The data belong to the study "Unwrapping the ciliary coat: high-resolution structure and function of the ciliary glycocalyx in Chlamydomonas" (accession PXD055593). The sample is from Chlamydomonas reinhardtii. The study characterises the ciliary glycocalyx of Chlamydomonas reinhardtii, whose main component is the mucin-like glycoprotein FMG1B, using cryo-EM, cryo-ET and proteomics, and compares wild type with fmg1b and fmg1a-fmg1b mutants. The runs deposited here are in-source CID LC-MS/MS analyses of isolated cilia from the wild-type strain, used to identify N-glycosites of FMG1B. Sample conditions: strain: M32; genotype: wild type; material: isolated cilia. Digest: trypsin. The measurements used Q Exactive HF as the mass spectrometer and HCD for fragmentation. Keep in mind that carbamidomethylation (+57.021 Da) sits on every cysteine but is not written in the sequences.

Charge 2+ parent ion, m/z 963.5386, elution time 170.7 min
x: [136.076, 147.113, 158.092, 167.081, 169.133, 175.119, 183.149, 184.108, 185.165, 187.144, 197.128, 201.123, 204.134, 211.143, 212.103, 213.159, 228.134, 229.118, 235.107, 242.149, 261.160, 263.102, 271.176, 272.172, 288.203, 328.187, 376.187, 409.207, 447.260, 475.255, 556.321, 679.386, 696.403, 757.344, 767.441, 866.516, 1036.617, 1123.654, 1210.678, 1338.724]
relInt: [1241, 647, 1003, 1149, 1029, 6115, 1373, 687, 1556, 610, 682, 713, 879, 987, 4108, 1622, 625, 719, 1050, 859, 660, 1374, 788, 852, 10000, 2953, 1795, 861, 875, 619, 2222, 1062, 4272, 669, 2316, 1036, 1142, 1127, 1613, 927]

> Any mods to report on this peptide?
Modifications to report: none.

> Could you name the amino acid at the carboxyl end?
The residue is arginine (R).

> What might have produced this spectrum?
- VLDFLQSSGLVAPPVDLR (99%)

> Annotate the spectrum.
y2 = 288.203 | y1 = 175.119 | y6 = 696.403 | b3 = 328.187 | y7 = 767.441 | int(LDF) = 376.187 | b2 = 213.159 | y12 = 1210.678 | a2 = 185.165 | int(DF) = 263.102 | y10 = 1036.617 | y11 = 1123.654 | int(DF-CO) = 235.107 | y8 = 866.516 | int(PV-CO) = 169.133 | y1-NH3 = 158.092 | a4 = 447.260 | int(PPVD) = 409.207 | int(LQ) = 242.149 | y2-NH3 = 271.176 | int(LD) = 229.118 | int(LD-CO) = 201.123 | int(PV) = 197.128 | int(FL) = 261.160 | b4 = 475.255

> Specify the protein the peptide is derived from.
Flagellar associated protein (CHLRE_09g387689v5, A0A2K3DDV4), residues 1131 to 1148.